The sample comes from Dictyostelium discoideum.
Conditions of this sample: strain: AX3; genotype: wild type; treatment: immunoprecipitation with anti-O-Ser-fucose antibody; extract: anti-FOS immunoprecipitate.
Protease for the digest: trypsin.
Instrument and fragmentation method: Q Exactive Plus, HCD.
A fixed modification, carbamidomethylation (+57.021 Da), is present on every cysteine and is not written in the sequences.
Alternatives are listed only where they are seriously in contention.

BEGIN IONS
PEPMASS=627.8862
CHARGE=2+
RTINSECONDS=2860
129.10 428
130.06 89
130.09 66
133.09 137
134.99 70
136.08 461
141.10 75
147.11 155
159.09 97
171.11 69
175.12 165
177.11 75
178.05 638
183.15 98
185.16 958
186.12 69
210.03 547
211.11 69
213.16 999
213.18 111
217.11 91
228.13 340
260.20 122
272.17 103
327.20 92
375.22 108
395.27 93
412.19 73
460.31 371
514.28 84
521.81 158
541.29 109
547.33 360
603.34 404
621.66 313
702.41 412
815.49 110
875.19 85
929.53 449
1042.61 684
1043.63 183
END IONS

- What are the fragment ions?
  y1 +K	147.11
y2 +L	260.20
y3 +D	375.22
y5 +VE	603.34
y6 +V	702.41
y7 +L	815.49
y8 +N	929.53
y9 +I	1042.61
y9 2+	521.81
b2 +LV	213.16
y1-H2O	129.10
y1-NH3	130.09
a2	185.16
int. IN	228.13
int. VIN	327.20

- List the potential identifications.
  LVINLVVEDLK
Estimated confidence: confident, 99%

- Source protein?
  Elongation factor 1-beta (efa1B, Q9GRF8), residues 178 to 188.

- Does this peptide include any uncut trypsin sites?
  Zero missed sites.